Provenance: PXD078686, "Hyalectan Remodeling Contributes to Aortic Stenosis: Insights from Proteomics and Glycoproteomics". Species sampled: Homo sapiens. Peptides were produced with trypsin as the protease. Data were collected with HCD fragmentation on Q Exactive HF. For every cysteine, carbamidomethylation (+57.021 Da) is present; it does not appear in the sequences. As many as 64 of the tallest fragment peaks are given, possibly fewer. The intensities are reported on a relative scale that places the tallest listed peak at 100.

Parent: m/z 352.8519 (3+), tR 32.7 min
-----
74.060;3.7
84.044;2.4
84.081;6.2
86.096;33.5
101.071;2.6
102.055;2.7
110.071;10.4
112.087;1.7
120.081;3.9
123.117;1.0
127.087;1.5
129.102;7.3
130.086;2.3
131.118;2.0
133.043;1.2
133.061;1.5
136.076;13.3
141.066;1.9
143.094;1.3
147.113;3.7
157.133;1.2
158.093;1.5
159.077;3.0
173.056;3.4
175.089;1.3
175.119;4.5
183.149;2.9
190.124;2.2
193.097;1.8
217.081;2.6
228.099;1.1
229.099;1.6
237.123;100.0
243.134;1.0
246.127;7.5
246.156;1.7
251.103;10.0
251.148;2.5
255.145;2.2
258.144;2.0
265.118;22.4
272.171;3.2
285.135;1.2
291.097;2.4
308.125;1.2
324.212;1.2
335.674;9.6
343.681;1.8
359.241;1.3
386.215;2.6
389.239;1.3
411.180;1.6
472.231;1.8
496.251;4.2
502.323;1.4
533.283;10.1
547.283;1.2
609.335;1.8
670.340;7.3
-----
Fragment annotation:
y1+	175.119
y2+	272.171
y3+	386.215
y4+	533.283
y5+	670.340
y5++	335.674
y7++	472.231
y1-NH3+	158.093
y2-NH3+	255.145
a2+	246.127
internal CLH	411.180
imm L/I	86.096
imm H	110.071
imm R-NH3	112.087
imm F	120.081
imm C(cam)	133.043
Candidate sequences:
- LCLHFNPR (99%)
Mods: only the fixed ones
Error: +0.4 ppm
Matched intensity: 31%
Backbone bonds with an ion: 6 of 7
Protein match: Galectin-1 (LGALS1, P09382)
Protein's organism: Homo sapiens
Measured neutral mass: 1055.534 Da